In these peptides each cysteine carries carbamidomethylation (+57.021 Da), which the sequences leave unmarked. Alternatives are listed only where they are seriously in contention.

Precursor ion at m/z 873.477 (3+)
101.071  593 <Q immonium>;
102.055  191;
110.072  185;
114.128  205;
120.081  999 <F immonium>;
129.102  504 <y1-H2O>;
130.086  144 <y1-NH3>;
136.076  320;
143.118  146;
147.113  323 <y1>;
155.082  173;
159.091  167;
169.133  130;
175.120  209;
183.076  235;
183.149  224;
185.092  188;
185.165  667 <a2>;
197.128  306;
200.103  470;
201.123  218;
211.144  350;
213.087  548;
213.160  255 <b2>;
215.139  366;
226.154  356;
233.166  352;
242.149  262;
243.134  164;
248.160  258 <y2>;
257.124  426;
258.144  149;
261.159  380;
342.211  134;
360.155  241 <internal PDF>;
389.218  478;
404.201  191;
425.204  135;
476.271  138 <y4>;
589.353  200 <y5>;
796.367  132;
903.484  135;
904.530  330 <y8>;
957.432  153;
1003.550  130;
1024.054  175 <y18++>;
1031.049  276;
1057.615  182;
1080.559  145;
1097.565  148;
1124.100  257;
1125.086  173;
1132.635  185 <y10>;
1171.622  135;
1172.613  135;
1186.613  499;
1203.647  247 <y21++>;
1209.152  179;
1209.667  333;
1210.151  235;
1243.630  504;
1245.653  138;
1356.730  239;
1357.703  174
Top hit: VIPDFPKPGIM[Oxidation]FQDITTLLLDTK [90%]
Formula: C122H196N26O35S | Measured neutral mass: 2617.409 Da | Stretches of unproven order: V1-I2, P3-F5, P6-Q13, D14-I15, T16-L18, L20-D21

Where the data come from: Origin (species): Nicotiana benthamiana. Recorded for this sample: material: leaf GFP affinity capture eluate; extract: GFP-Trap pull-down, in-gel trypsin digest. Cleaved with trypsin. For these measurements the instrument was Q Exactive.